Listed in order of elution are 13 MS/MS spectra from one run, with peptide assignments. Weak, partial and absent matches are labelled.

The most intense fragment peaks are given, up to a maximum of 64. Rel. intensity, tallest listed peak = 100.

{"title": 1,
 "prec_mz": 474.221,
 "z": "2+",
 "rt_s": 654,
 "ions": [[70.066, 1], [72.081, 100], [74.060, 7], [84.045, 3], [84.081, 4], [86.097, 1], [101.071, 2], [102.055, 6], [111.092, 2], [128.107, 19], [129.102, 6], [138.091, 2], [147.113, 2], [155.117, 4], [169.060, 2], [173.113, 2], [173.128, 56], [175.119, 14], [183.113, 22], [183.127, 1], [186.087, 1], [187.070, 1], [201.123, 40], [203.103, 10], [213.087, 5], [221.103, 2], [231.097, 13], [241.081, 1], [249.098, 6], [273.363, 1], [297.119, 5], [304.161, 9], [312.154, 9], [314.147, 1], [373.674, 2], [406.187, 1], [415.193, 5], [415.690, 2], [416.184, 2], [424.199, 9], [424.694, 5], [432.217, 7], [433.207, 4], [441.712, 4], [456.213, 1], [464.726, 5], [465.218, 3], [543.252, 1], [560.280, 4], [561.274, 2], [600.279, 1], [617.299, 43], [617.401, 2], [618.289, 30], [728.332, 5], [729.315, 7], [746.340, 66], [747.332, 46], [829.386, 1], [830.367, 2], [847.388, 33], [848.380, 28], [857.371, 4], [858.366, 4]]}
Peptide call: VTEGQQER at M+1
Probability: 90%
Also possible: n/a
Order taken from the database: none
Identified fragments: imm. V 72.081; imm. T 74.060; imm. E-H2O 84.045; imm. Q 101.071; imm. E 102.055; int. EG-H2O 169.060; a2 173.128; y1 175.119; b2-H2O 183.113; int. GQ 186.087; int. EG 187.070; b2 201.123; int. TE-CO 203.103; int. TE-H2O 213.087; int. TE 231.097; y2 304.161; b3-H2O 312.154; int. GQQ 314.147; y6^2 373.674; y3-NH3 415.193; y7^2 424.199; y3 432.217; p-H2O^2 464.726; p-NH3^2 465.218; y4-NH3 543.252; y4 560.280; y5-NH3 600.279; y5 617.299; y6-H2O 728.332; y6-NH3 729.315; y6 746.340; y7-H2O 829.386; y7-NH3 830.367; y7 847.388

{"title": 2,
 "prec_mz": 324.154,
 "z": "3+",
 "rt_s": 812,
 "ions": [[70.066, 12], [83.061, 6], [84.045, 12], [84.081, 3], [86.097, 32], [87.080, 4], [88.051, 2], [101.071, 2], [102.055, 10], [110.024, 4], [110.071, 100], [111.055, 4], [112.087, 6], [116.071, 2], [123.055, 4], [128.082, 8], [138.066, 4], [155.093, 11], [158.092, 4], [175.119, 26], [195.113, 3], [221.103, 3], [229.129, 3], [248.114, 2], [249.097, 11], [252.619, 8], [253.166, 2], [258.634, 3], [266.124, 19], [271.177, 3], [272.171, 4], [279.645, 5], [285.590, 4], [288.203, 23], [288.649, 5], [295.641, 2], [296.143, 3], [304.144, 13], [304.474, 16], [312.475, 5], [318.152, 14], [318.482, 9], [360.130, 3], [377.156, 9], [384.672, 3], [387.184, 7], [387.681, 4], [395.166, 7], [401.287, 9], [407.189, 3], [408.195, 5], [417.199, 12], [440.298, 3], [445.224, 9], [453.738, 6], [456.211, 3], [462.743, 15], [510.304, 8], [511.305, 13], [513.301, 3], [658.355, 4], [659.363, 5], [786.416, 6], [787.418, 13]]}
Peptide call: no confident match

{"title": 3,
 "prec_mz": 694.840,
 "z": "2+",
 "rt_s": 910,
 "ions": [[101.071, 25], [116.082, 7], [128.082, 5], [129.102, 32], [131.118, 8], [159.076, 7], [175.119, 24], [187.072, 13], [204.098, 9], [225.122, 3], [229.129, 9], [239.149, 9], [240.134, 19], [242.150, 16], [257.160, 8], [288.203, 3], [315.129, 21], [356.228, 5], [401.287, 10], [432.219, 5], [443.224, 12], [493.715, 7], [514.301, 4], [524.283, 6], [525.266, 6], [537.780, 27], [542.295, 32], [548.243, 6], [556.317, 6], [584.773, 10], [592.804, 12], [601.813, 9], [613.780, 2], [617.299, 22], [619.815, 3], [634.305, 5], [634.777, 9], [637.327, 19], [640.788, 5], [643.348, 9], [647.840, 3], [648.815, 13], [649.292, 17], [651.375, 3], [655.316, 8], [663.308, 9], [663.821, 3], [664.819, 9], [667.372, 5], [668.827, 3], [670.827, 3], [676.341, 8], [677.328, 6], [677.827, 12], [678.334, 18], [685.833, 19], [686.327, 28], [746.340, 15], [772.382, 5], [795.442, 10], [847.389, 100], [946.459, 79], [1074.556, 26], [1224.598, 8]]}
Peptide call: DAQKVTEGQQER
Probability: 99%
Also possible: n/a
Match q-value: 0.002
Specificity: one end was not made by the enzyme
Order taken from the database: G8-Q9, Q10-E11
Identified fragments: imm. Q 101.071; a2 159.076; y1 175.119; b2 187.072; int. QK 257.160; b3 315.129; int. QKV 356.228; y3 432.219; b4 443.224; a5 514.301; b5-H2O 524.283; b5-NH3 525.266; y9^2 537.780; b5 542.295; y10-H2O^2 592.804; y10^2 601.813; y5 617.299; y11^2 637.327; p-H2O^2 685.833; p-NH3^2 686.327; y6 746.340; b7 772.382; y7 847.389; y8 946.459; y9 1074.556

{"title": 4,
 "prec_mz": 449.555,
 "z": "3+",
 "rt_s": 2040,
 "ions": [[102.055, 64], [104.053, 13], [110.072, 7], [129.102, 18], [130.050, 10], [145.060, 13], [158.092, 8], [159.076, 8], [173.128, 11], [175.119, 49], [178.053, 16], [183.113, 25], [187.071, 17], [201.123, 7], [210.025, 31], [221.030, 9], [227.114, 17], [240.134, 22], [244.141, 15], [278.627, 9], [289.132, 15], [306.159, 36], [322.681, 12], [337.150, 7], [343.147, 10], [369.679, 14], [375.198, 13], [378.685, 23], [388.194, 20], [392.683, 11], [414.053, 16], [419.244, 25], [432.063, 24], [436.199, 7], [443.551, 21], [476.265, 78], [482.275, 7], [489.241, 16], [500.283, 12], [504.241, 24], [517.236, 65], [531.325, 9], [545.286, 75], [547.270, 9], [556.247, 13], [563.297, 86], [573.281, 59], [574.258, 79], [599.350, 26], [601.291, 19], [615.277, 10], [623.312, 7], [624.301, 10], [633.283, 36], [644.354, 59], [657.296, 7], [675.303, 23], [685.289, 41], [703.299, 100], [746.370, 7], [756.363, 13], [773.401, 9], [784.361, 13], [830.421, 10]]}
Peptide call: SRSGEGE[-18.0106]VSGLMR
Probability: 35%
Also possible: SRSGEGEVS[-18.0106]GLMR (prob. 25%)
Identified fragments, assuming the first: imm. E 102.055; imm. M 104.053; int. SG 145.060; y1-NH3 158.092; int. GE-CO 159.076; y1 175.119; int. GE 187.071; b2-NH3 227.114; b2 244.141; b6-H2O^2 278.627; y2-NH3 289.132; y2 306.159; y6-H2O^2 322.681; b7^2 343.147; y7-NH3^2 378.685; b4 388.194; b8^2 392.683; y3 419.244; b9^2 436.199; p-H2O^3 443.551; y4 476.265; a5 489.241; b5 517.236; y5-H2O 545.286; b6-H2O 556.247; y5 563.297; b6 574.258; y6-H2O 644.354; a7 657.296; b7 685.289; y7-NH3 756.363; y7 773.401; b8 784.361; y8 830.421

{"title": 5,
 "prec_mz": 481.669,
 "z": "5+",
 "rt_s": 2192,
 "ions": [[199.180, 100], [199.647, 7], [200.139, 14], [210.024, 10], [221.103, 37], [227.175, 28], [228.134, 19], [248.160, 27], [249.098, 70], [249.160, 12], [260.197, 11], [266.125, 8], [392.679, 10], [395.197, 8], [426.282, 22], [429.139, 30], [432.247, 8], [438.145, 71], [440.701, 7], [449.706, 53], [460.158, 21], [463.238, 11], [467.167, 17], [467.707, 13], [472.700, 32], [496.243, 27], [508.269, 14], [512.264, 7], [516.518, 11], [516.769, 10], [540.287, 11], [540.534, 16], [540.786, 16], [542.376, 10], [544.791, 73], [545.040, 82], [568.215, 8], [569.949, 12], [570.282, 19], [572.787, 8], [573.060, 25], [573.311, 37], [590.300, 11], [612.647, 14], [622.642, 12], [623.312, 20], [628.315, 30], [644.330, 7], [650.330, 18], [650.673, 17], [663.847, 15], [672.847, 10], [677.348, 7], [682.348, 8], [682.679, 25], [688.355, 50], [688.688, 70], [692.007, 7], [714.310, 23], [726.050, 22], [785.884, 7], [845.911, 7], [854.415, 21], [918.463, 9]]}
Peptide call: LLLNIKHDETHTQEKNEVLK at M+2
Probability: 80%
Also possible: n/a
Identified fragments: a2 199.180; b2 227.175; y2 260.197; y9^2 544.791; y14^3 569.949; y14^3 M+1 570.282; y15^3 612.647; y16^3 650.330; y11^2 663.847; y17^3 688.355; y17^3 M+1 688.688; y18^3 726.050; y13^2 785.884; y14-NH3^2 845.911; y14^2 854.415; y15^2 918.463

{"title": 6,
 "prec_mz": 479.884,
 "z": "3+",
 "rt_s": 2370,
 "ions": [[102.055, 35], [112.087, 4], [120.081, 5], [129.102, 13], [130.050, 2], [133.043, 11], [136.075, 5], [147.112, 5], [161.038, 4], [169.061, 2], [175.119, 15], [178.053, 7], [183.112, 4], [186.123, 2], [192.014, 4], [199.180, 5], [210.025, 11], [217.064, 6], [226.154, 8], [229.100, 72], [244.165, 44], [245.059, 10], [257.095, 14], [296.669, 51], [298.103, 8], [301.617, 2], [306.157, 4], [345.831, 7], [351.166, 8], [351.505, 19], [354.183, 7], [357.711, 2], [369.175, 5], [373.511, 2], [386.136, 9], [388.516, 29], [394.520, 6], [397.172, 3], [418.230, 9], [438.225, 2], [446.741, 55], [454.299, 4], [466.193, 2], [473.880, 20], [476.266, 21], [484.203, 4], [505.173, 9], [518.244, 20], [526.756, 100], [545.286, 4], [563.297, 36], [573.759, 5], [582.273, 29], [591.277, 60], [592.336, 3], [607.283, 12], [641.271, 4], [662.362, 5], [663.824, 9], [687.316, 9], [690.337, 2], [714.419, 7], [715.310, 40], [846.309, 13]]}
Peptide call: C[+39.9949]LEC[+57.0215]GKDFNRR
Probability: 75%
Also possible: n/a
Identified fragments: imm. E 102.055; imm. R-NH3 112.087; imm. F 120.081; imm. C(cam) 133.043; y1 175.119; int. GK 186.123; a2 229.100; b2 257.095; y4^2 296.669; y8^3 351.505; y5^2 354.183; b3 386.136; y9^3 394.520; y6^2 418.230; y7-NH3^2 438.225; y7^2 446.741; p-H2O^3 473.880; y8-NH3^2 518.244; y8^2 526.756; y9-H2O^2 582.273; y9^2 591.277; y4 592.336; y5-NH3 690.337; b7 846.309

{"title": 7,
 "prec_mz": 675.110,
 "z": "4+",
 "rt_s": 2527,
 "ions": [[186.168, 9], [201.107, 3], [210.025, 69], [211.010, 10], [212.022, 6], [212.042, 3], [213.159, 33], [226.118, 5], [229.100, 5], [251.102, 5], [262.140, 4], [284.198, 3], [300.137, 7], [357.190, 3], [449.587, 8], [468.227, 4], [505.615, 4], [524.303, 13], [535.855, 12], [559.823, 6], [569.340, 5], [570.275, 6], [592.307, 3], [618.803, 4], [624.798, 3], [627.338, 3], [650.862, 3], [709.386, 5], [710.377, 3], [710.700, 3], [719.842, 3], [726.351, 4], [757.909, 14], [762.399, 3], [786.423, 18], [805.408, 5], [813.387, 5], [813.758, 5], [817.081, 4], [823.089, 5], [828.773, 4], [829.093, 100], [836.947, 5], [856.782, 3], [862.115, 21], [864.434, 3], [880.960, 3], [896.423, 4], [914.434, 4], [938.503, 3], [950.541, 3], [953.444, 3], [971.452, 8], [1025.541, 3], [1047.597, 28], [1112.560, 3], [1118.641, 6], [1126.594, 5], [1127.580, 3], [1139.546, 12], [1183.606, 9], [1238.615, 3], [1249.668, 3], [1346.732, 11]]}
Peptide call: IVAERPGTNSTGPAPMAPPRAPGPLS[+27.9949]K
Probability: 85%
Also possible: n/a
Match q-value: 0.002
Order taken from the database: P6-N9, P19-L25, S26-K27
Identified fragments: int. PM-CO 201.107; b2 213.159; int. GPA 226.118; int. PM 229.100; y2 262.140; b3 284.198; int. APM 300.137; int. AER 357.190; y13^3 449.587; int. PAPMA 468.227; y15^3 505.615; y10^2 524.303; y11^2 559.823; b5 569.340; b12^2 592.307; y14^2 709.386; y22^3 710.377; y15^2 757.909; y23^3 762.399; y16^2 786.423; y24^3 805.408; y25^3 829.093; y17^2 836.947; y26^3 862.115; b9 938.503; y9 950.541; b10 1025.541; y10 1047.597; y11 1118.641; b11 1126.594; b12 1183.606; y12 1249.668; y13 1346.732

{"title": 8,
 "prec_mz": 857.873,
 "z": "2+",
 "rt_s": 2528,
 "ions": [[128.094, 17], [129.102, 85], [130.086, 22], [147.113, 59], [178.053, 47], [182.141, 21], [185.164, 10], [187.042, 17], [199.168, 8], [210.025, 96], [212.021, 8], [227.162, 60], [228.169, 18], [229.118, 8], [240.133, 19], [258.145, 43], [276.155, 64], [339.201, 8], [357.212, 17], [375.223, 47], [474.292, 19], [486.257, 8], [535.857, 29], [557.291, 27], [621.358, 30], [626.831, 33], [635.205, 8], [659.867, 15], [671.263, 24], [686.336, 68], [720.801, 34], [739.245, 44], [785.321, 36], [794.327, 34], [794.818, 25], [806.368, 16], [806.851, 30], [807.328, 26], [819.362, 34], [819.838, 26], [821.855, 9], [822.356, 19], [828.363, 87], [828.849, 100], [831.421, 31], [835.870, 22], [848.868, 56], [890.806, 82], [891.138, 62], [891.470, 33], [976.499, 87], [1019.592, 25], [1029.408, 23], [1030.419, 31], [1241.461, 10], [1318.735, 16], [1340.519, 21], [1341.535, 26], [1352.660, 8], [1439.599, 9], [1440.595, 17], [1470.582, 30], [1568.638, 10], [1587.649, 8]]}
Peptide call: KVEEAEPEEFVVEK and an iron(III) ion in place of three protons (+52.911 Da), position not fixed by the fragments
Probability: 90%
Also possible: n/a
Identified fragments: y1-H2O 129.102; y1-NH3 130.086; y1 147.113; b2 228.169; y2-H2O 258.145; y2 276.155; b3-H2O 339.201; b3 357.212; y3 375.223; y4 474.292; b4 486.257; b5 557.291; y5 621.358; y11-NH3^2 671.263; b6 739.245; p-H2O^2 848.868; y8 976.499; b10 1241.461; b11 1340.519; b12 1439.599; b13 1568.638

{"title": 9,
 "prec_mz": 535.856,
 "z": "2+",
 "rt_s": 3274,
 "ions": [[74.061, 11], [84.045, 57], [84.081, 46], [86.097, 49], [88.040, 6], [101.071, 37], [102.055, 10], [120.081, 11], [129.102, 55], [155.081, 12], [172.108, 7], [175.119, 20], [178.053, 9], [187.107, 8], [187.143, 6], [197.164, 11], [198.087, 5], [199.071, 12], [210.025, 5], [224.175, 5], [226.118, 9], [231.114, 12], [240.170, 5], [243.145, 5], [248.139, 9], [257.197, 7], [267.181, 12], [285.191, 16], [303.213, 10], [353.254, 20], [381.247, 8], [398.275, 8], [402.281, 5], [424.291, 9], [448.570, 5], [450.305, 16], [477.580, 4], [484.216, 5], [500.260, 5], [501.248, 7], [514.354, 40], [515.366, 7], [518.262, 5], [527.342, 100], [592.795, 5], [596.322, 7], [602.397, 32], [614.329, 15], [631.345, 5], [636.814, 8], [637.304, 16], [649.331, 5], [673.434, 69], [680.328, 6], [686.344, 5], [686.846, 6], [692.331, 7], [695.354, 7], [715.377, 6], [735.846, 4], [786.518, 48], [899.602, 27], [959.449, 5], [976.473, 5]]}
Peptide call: [+43.0058]-KLLASLVKR
Probability: 65%
Also possible: K[+43.0058]LLASLVKR (prob. 25%)
Identified fragments, assuming the first: imm. K-NH3 84.081; imm. L/I 86.097; b1 172.108; y1 175.119; a2 257.197; b2-H2O 267.181; b2 285.191; y2 303.213; b3-NH3 381.247; b3 398.275; y3 402.281; y8^2 450.305; y4 515.366; p-NH3^2 527.342; y5 602.397; y6 673.434; y7 786.518; y8 899.602

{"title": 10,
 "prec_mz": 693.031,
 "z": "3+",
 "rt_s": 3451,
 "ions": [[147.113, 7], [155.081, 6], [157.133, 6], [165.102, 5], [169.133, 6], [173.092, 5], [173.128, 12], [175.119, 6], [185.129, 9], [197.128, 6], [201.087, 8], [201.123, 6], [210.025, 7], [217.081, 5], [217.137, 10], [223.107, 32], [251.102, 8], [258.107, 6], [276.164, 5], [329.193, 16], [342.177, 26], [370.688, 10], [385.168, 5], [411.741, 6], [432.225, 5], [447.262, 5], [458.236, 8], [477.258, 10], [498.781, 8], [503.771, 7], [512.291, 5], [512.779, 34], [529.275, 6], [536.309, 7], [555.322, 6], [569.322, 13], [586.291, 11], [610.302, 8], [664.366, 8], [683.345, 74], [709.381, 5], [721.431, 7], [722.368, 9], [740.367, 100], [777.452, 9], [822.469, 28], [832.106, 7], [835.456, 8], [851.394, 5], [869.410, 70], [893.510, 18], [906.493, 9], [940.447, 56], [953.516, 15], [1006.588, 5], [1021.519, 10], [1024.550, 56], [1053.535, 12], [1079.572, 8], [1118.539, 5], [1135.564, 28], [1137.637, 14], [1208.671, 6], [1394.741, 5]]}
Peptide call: GPETKPVLMALAEGPGAEGPR
Probability: 99%
Also possible: n/a
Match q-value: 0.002
Specificity: one end was not made by the enzyme
Order taken from the database: G1-P2, E3-T4, K5-V7, G19-P20
Identified fragments: b2 155.081; int. AL-CO 157.133; y3^2 165.102; int. PV-CO 169.133; int. AE-CO 173.092; y1 175.119; int. AL 185.129; int. PV 197.128; int. AE 201.087; int. AEG 258.107; y3 329.193; y7^2 342.177; y8^2 370.688; b4 385.168; b8^2 411.741; y4 458.236; b9^2 477.258; b10-H2O^2 503.771; int. PVLMA 512.291; b10^2 512.779; y5 529.275; b11^2 569.322; y6 586.291; y7 683.345; b7 709.381; y8-H2O 722.368; y8 740.367; b8 822.469; y9-H2O 851.394; y9 869.410; y10 940.447; b9 953.516; b10 1024.550; y11 1053.535; b11 1137.637; b12 1208.671; b14 1394.741

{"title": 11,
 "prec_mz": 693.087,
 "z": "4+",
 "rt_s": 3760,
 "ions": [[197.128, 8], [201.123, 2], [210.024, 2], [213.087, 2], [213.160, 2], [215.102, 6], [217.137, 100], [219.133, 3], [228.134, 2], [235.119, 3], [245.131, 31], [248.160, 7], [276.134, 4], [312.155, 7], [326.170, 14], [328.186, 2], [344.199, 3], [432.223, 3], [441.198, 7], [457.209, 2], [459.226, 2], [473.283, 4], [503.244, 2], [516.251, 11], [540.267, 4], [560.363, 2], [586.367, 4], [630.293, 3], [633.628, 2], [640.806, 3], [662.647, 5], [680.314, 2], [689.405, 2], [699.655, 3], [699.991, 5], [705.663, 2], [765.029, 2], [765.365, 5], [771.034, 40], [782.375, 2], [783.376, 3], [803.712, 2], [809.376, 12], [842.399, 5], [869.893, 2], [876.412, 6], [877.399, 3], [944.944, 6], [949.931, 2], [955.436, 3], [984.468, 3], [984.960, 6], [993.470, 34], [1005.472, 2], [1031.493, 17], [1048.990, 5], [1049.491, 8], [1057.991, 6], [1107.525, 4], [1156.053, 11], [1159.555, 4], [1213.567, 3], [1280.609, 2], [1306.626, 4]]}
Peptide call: MIVDPVEPHGEMKFQWD[-18.0106]LNAW[+15.9949]TK
Probability: 30%
Also possible: MIVDPVEPHGEMKFQW[+15.9949]D[-18.0106]LNAWTK (prob. 5%)
Identified fragments, assuming the first: int. PV 197.128; int. DP 213.087; int. IV 213.160; int. VD 215.102; a2 217.137; int. LN 228.134; int. PH 235.119; b2 245.131; y2 248.160; int. FQ 276.134; int. VDP 312.155; int. PVE 326.170; int. IVD 328.186; b3 344.199; y3-H2O 432.223; int. DPVE 441.198; b4 459.226; y8^2 516.251; y15^3 630.293; y16^3 662.647; int. PHGEMK 680.314; y17^3 705.663; y19^3 771.034; y12^2 783.376; y20^3 809.376; y21^3 842.399; y14^2 876.412; y15^2 944.944; y16-H2O^2 984.468; y16-NH3^2 984.960; y16^2 993.470; y8 1031.493; y17-H2O^2 1048.990; y17-H2O^2 M+1 1049.491; y17^2 1057.991; y18^2 1107.525; y19^2 1156.053; y9 1159.555; y20^2 1213.567; y10 1306.626

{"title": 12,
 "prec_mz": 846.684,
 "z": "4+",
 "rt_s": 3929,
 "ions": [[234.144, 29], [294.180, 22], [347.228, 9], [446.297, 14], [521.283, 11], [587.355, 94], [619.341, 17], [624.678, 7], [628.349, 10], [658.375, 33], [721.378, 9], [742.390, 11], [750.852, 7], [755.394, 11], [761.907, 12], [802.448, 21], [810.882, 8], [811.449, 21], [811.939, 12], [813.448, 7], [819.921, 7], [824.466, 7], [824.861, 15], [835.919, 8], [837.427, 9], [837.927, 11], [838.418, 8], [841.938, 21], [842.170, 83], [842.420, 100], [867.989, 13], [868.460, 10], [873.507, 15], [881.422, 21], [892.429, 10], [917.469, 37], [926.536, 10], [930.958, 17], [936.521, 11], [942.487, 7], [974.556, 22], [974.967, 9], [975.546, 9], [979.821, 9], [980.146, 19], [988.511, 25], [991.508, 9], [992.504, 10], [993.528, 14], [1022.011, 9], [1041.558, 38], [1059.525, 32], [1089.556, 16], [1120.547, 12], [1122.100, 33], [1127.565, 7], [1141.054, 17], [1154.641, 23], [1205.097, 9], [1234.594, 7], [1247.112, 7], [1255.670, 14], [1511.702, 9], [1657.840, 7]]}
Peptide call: NLYRDVMVENYNHLVSLGYQTSKPDVLSK at M+1
Probability: 99%
Also possible: n/a
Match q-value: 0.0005
Order taken from the database: N1-M7, S16-G18, S22-K23, P24-D25, S28-K29
Identified fragments: y2 234.144; y3 347.228; y4 446.297; y17^3 624.678; y6 658.375; y14^2 761.907; y15-H2O^2 802.448; y15^2 811.449; p-H2O^4 841.938; p-NH3^4 842.170; p-NH3^4 M+1 842.420; y16^2 867.989; y8 873.507; b14^2 881.422; b7 892.429; b15^2 930.958; y17^2 936.521; y9 974.556; b25^3 979.821; b8 991.508; b8 M+1 992.504; y18^2 993.528; b17-H2O^2 1022.011; b18^2 1059.525; b9 1120.547; b19^2 1141.054; b20^2 1205.097; b10 1234.594; b21-NH3^2 1247.112; b12 1511.702

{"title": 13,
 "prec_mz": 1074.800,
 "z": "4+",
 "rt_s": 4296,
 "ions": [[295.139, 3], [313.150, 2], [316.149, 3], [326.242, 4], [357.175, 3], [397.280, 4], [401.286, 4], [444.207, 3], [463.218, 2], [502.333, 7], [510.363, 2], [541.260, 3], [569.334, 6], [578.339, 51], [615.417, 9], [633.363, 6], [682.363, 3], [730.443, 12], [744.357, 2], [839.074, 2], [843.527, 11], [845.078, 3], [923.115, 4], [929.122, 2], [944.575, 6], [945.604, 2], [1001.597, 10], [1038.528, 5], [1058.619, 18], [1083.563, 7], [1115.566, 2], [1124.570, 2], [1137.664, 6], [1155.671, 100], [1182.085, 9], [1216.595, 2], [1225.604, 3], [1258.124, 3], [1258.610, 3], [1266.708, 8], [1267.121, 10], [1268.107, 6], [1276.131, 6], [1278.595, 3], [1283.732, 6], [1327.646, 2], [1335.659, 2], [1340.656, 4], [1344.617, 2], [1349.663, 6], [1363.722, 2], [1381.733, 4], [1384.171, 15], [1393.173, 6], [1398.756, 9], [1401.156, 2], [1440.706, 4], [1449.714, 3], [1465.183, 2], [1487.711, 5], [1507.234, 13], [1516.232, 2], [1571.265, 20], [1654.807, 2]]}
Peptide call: VLLALFC[+57.0215]HEPC[+47.9847]RPLHQLATDSTFSLDQPGGTLDLTLIR
Probability: 85%
Also possible: n/a
Order taken from the database: V1-L3, F6-E9, P10-R12, P13-L17, A18-T19, L36-R38
Identified fragments: int. PGGT 313.150; int. SLD 316.149; b3 326.242; int. LDQ 357.175; b4 397.280; y3 401.286; int. SLDQ 444.207; int. FSLD 463.218; y4 502.333; b5 510.363; int. PGGTLD 541.260; y11-H2O^2 569.334; y11^2 578.339; y5 615.417; y12-H2O^2 633.363; y6 730.443; b12^2 744.357; y7 843.527; b24^3 929.122; y8 944.575; y9 1001.597; b17^2 1038.528; y10 1058.619; b9 1083.563; b19-H2O^2 1115.566; b19^2 1124.570; y11-H2O 1137.664; y11 1155.671; b20^2 1182.085; b21-H2O^2 1216.595; b21^2 1225.604; y12-NH3 1266.708; b22-H2O^2 1267.121; b22^2 1276.131; y12 1283.732; b23-H2O^2 1340.656; b23^2 1349.663; y13-NH3 1381.733; b24-H2O^2 1384.171; b24^2 1393.173; y13 1398.756; b25-H2O^2 1440.706; b25^2 1449.714; b12 1487.711; b26^2 1507.234; b27^2 1571.265

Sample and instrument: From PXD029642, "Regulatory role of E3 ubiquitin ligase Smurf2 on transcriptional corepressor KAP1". Sample origin: Homo sapiens. The digest was prepared with trypsin. Setup: Q Exactive, HCD.